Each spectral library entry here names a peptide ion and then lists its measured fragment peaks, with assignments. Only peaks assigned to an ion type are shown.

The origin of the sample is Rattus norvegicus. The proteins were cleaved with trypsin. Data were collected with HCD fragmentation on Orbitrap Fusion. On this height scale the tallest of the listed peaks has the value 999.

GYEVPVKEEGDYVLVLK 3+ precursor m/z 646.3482
  129.102 (rel. int. 249) y1-H2O
  130.086 (rel. int. 54) y1-NH3
  136.076 (rel. int. 386) Y immonium
  147.113 (rel. int. 129) y1
  169.133 (rel. int. 180) int(VP-CO)
  193.097 (rel. int. 999) a2
  197.128 (rel. int. 132) int(VP)
  201.123 (rel. int. 144) int(EV-CO)
  221.092 (rel. int. 591) b2
  229.118 (rel. int. 72) int(EV)
  260.197 (rel. int. 143) y2
  325.224 (rel. int. 56) int(PVK)
  350.134 (rel. int. 394) b3
  359.264 (rel. int. 67) y3
  454.267 (rel. int. 53) int(PVKE)
  472.349 (rel. int. 67) y4
  696.394 (rel. int. 66) y12^2
  734.479 (rel. int. 61) y6
  744.919 (rel. int. 759) y13^2
  794.452 (rel. int. 195) y14^2
  849.973 (rel. int. 58) y15-H2O^2
  858.974 (rel. int. 93) y15^2
  906.531 (rel. int. 100) y8
  1035.572 (rel. int. 114) y9
  1164.617 (rel. int. 156) y10
  1292.716 (rel. int. 112) y11
Conf.: 99%

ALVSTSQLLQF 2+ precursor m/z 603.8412
  120.081 (rel. int. 654) F immonium
  157.133 (rel. int. 884) a2
  166.086 (rel. int. 795) y1
  185.128 (rel. int. 999) b2
  216.098 (rel. int. 124) int(SQ)
  227.176 (rel. int. 84) int(LL)
  242.150 (rel. int. 349) int(QL)
  276.134 (rel. int. 758) y2-H2O
  277.117 (rel. int. 646) y2-NH3
  284.197 (rel. int. 252) b3
  294.145 (rel. int. 432) y2
  329.181 (rel. int. 151) int(SQL)
  371.228 (rel. int. 96) b4
  404.179 (rel. int. 109) int(STSQ)
  454.266 (rel. int. 90) b5-H2O
  669.351 (rel. int. 148) b7-H2O
  687.366 (rel. int. 287) b7
  782.435 (rel. int. 153) b8-H2O
  800.449 (rel. int. 397) b8
Conf.: 99%

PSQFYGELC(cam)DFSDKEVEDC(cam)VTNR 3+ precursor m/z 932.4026
  120.081 (rel. int. 193) F immonium
  136.076 (rel. int. 220) Y immonium
  175.119 (rel. int. 188) y1
  185.092 (rel. int. 185) b2
  295.140 (rel. int. 398) b3-H2O
  313.151 (rel. int. 471) b3
  390.207 (rel. int. 186) y3
  460.215 (rel. int. 400) b4
  649.305 (rel. int. 340) y5
  893.382 (rel. int. 397) y7
  926.392 (rel. int. 201) prec-H2O^3
  926.743 (rel. int. 235) prec-NH3^3
  992.460 (rel. int. 203) y8
  993.930 (rel. int. 317) y16^2
  1086.965 (rel. int. 797) y18^2
  1121.497 (rel. int. 348) y9
  1168.491 (rel. int. 999) y19^2
  1233.531 (rel. int. 185) y20-NH3^2
  1242.025 (rel. int. 364) y20^2
Conf.: 99%